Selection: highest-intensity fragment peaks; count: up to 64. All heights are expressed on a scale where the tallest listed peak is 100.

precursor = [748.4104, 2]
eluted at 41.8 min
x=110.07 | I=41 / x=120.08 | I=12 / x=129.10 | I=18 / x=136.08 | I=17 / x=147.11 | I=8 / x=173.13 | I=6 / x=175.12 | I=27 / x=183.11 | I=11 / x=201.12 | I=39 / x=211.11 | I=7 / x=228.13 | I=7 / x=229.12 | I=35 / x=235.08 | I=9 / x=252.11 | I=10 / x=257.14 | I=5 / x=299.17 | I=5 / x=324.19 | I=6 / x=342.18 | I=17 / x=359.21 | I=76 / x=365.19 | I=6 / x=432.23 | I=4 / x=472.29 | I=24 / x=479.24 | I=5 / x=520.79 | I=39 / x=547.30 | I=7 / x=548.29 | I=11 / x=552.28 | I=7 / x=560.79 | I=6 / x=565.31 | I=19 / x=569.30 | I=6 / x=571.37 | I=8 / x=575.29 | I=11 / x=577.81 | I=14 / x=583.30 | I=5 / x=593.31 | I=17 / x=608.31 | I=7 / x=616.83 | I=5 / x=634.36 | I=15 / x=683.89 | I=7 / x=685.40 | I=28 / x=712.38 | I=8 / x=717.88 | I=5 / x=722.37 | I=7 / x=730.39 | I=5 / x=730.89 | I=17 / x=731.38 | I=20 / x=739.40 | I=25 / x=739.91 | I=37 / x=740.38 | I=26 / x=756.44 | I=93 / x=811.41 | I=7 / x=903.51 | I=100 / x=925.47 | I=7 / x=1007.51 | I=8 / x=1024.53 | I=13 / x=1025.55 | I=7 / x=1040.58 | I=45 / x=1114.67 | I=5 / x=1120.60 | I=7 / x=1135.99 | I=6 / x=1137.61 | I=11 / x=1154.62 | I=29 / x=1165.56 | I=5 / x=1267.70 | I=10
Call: EVLNHFANVIPSR
Match probability: 99%
Modifications: none | Error: +8.0 ppm | Intensity explained: 81% | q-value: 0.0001 | Taxon: Saccharomyces cerevisiae | Precursor neutral mass: 1494.806 Da | Residues the ladder does not order: P11-S12
Marked peaks: y8+ at 903.51; y7+ at 756.44; y3+ at 359.21; y9+ at 1040.58; imm. H at 110.07; y9++ at 520.79; a2+ at 201.12; parent-NH3++ at 739.91; b2+ at 229.12; y10+ at 1154.62; y6+ at 685.40; y1+ at 175.12; b6+ at 740.38; parent-H2O++ at 739.40; y4+ at 472.29; a5+ at 565.31; b5+ at 593.31; y3-NH3+ at 342.18; y11++ at 634.36; y10++ at 577.81; b9+ at 1024.53; imm. F at 120.08; b10+ at 1137.61; b5-H2O+ at 575.29; internal-NH at 252.11; y11+ at 1267.70; y5+ at 571.37; b9-NH3+ at 1007.51; b2-H2O+ at 211.11; internal-LN at 228.13; y12++ at 683.89; b7+ at 811.41; b8+ at 925.47; b6-H2O+ at 722.37; b10-NH3+ at 1120.60; y10-NH3++ at 569.30; b3-H2O+ at 324.19; b10-NH3++ at 560.79; internal-FANV at 432.23

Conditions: Taxonomy: Saccharomyces cerevisiae. Recorded for this sample: material: mitochondria; genotype: fmp40 deletion; method: Orbitrap Exploris 480, DDA positive mode. Proteolytic enzyme: trypsin. The fragments were produced by HCD.